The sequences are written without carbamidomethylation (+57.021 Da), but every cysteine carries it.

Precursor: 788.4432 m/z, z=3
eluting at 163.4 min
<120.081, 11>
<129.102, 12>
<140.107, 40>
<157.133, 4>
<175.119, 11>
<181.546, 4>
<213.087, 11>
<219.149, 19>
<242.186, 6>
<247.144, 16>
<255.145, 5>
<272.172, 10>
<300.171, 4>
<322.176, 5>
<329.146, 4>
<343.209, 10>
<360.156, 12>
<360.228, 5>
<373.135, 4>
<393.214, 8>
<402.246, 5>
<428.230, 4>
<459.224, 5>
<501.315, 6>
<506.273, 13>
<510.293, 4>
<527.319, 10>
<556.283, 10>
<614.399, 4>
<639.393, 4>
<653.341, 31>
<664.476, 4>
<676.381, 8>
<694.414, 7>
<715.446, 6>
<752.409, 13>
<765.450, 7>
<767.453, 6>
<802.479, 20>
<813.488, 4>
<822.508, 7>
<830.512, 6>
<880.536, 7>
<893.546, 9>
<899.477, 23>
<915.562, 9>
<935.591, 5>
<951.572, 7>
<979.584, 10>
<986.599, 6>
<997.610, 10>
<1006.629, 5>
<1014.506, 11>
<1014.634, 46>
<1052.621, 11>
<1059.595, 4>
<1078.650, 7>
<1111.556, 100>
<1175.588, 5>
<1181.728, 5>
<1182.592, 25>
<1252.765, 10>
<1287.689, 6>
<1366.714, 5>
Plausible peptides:
#1 FVIKPIDK(+56.03)K(+56.03)APDFVFYAPR [0.90]
Modified residues: propionylation on K8 and propionylation on K9 | Mass error: -0.5 ppm | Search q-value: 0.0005 | Measured neutral mass: 2362.308 Da
Matched peaks: y9 1111.56; y5 653.34; y10 1182.59; y7 899.48; a2 219.15; b2 247.14; y6 752.41; y4 506.27; int PDF 360.16; y1 175.12; y8 1014.51; imm. F 120.08; int PD 213.09; b8 997.61; y9++ 556.28; b10 1252.77; y2 272.17; y3 343.21; int PIDK(+56.03)K(+56.03) 694.41; int PIDK(+56.03)K(+56.03)A 765.45; int IK 242.19; b3 360.23; y11 1366.71; b9 1181.73; y2-NH3 255.15; int PDFV 459.22; b7 813.49; int PIDK(+56.03) 510.29

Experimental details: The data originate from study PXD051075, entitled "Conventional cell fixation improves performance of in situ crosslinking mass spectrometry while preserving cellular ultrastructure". The study's record names Escherichia coli and Homo sapiens. Recorded for this sample: strain: A549; material: cells; treatment: 4% formaldehyde fixation; dose: 1 mM labeling reagent; time: 30 min labeling; medium: Ham's F-12K with 10% FBS. Digested with trypsin. The instrument was Orbitrap Eclipse, and the fragmentation method was HCD.